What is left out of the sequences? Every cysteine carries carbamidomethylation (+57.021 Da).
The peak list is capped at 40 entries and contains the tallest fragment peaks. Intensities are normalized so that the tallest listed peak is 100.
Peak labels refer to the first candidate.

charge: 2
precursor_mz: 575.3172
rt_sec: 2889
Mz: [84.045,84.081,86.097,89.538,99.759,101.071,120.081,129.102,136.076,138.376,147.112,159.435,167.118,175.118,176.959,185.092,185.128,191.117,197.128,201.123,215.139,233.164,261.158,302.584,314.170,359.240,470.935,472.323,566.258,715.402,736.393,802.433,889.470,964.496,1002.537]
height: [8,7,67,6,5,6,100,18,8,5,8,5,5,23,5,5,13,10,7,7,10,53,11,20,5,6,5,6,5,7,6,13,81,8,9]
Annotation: y1+ +R = 175.118; y3+ +AI = 359.240; y4+ +L = 472.323; y6+ +NE = 715.402; y7+ +S = 802.433; y8+ +S = 889.470; b2+ +FL = 261.158; a2+ = 233.164; internal LA = 185.128; internal LS = 201.123; internal ELA = 314.170; immonium E-H2O = 84.045; immonium L/I = 86.097; immonium F = 120.081
Best match: FLSSNELAIR
Match confidence: very strong
PTMs: none
Molecular formula: C51H84N14O16
Explained intensity: 71%
Bonds covered: 6 of 9
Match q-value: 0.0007
Neutral mass: 1148.620 Da
Order not shown by the fragments: F1-L2, N5-E6, A8-I9

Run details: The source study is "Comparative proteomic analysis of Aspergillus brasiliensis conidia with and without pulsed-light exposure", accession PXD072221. Organism of origin: Aspergillus brasiliensis CBS 101740. Conditions of this sample: strain: CBS 101740; material: conidia; treatment: untreated control; dose: 0 J/cm2. Digested with trypsin. Acquisition was done on Q Exactive HF.